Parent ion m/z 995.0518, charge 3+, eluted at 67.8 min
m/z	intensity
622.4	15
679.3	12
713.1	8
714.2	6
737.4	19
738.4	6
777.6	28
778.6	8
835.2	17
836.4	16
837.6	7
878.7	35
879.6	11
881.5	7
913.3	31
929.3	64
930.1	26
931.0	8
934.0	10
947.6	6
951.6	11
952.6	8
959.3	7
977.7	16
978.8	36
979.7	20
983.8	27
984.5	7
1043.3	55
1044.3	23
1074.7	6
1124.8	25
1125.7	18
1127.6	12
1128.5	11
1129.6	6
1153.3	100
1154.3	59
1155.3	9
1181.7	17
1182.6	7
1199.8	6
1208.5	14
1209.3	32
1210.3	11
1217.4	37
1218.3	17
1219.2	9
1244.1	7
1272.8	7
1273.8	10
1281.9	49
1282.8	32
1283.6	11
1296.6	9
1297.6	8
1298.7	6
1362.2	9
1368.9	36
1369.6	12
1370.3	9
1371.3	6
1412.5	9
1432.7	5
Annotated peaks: 622.4 [y(5)], 679.3 [b(5)], 713.1 [y(12) 2+], 737.4 [y(6)], 738.4 [y(6) iso1], 777.6 [y(13) 2+], 835.2 [y(14) 2+ or b(14)-H2O 2+], 878.7 [y(15) 2+], 929.3 [y(16) 2+], 951.6 [y(8)], 952.6 [y(8) iso1], 978.8 [y(17) 2+], 1043.3 [y(18) 2+], 1074.7 [b(18) 2+], 1124.8 [y(19) 2+], 1153.3 [y(20) 2+], 1181.7 [b(20) 2+], 1217.4 [y(21) 2+], 1281.9 [y(22) 2+], 1296.6 [y(11)], 1297.6 [y(11) iso1], 1368.9 [y(23) 2+], 1412.5 [y(24) 2+ or b(12)-H2O]
Proposed sequence: C[Carbamidomethyl]SC[Propionamide]EQGYEVTSDEKGC[Carbamidomethyl]QDVDEC[Carbamidomethyl]ASR 0.85
Monoisotopic mass: 2982.1372 Da
Precursor mass error: -1.2 ppm
Bonds covered: 16 of 24
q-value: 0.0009
Organism: Homo sapiens
Neutral mass: 2982.134 Da

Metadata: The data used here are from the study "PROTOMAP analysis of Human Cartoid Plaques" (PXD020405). The sample under study is from Homo sapiens. Experimental condition: material: carotid atherosclerotic plaque tissue; clinical group: carotid atherosclerosis; method: SDS-PAGE in-gel tryptic digest, label-free LC-MS/MS; fraction: gel band 2. Proteins were proteolysed with trypsin. Dissociation method: CID. Fragment tolerance: 0.5 m/z.